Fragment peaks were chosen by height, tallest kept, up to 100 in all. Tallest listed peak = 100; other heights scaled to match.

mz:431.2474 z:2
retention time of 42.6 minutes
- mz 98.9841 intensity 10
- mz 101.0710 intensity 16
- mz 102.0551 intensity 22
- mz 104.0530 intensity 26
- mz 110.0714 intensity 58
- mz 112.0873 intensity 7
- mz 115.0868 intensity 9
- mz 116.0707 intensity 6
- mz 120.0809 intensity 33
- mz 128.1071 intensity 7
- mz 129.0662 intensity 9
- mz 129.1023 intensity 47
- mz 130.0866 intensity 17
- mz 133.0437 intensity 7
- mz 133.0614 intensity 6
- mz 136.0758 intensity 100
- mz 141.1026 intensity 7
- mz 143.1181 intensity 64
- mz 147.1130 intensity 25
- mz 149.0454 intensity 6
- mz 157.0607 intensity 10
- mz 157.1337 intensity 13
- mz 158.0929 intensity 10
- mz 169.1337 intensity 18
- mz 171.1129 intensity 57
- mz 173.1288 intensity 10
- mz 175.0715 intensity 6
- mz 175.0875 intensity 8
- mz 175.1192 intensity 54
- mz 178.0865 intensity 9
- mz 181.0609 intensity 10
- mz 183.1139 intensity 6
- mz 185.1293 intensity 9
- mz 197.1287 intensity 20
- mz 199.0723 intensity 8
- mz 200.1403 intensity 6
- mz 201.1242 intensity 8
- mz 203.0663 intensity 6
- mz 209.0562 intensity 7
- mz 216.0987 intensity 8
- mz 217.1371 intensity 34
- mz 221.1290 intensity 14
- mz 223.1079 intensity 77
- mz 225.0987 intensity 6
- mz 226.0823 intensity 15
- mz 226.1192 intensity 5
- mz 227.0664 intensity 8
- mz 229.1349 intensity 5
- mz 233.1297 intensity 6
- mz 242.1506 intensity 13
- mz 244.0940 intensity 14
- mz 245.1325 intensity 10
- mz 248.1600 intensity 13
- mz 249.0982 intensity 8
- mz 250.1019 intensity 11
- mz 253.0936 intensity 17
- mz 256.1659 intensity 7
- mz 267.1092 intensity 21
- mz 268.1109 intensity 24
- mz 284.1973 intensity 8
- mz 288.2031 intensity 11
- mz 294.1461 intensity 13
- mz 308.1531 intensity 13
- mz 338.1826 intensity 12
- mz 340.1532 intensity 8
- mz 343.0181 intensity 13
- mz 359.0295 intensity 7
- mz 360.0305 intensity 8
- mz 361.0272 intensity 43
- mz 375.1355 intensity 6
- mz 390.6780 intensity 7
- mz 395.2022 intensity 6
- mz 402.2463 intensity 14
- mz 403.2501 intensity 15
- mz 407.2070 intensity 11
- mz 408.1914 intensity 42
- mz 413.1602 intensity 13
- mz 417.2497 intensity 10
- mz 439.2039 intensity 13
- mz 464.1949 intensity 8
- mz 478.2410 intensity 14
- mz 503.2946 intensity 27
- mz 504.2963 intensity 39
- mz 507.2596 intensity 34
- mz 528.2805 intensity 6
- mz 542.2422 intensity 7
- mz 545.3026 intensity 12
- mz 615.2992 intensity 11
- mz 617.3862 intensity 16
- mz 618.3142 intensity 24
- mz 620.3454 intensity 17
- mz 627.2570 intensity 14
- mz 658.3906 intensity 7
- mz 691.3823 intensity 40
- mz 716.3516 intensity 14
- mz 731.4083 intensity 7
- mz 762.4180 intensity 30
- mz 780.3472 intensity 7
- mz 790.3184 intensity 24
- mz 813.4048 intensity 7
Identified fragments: 147.1130: y1; 248.1600: y2; 408.1914: y3; 507.2596: y4; 620.3454: y5; 691.3823: y6; 762.4180: y7; 171.1129: b2; 242.1506: b3; 129.1023: y1-H2O; 130.0866: y1-NH3; 143.1181: a2; 256.1659: internal-AAL; 284.1973: internal-ALV; 133.0437: immonium C(cam)
Candidate sequences:
#1 VAALVC[Carbamidomethyl]TK - 99%
Chemical formula: C37H68N10O11S; Error: +1.5 ppm; Explained intensity: 25%; Backbone bonds with an ion: 7 of 7

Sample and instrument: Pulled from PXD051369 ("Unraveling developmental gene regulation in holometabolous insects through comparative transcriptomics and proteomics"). Organism(s): Bombyx mori. Sample details: material: whole animal; time: egg, freshly laid (white); stage: egg. Digestion: trypsin. Spectra were recorded on Orbitrap Exploris 480 using HCD fragmentation.